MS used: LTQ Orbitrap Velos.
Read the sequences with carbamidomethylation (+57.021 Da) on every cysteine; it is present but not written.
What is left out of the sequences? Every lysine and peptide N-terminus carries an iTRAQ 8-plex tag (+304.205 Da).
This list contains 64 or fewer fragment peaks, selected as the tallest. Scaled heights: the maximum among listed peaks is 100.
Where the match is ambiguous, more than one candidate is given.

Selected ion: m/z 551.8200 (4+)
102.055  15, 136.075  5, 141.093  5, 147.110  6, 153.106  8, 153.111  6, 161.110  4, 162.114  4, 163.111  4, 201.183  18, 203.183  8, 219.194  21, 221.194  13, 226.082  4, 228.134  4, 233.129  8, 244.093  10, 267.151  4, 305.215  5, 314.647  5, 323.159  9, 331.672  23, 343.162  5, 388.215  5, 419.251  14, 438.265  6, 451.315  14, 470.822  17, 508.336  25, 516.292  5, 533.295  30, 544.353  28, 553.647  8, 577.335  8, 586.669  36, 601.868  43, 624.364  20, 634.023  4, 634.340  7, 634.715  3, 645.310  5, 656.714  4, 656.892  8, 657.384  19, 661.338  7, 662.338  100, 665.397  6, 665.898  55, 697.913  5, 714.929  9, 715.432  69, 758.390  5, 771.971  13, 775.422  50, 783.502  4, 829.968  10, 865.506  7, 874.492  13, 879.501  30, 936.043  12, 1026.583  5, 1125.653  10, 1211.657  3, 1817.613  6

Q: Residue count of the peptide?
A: Peptide length = 11 residues.

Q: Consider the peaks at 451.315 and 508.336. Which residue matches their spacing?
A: Measured gap 57.021 versus residue mass 57.021: a match to glycine (G).

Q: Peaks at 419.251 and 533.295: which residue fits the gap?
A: A difference of 114.044 is observed; it matches asparagine (N), residue mass 114.043.

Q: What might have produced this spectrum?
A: {"NNEIVQDFKGK": "99%"}

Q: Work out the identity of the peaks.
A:
b3 662.34
y7^2 715.43
y6^2 665.90
b4 775.42
y5^2 601.87
b2 533.30
y4^2 544.35
y2 508.34
y6-NH3^2 657.38
y3^2 470.82
immonium E 102.06
b1 419.25
y1 451.32
b5 874.49
y8^2 771.97
int. NE 244.09
y6-H2O^2 656.89
a3 634.34
intact tag 305.22
b3-NH3 645.31
b4-NH3 758.39
int. VQD 343.16
int. VQ 228.13
int. NE-H2O 226.08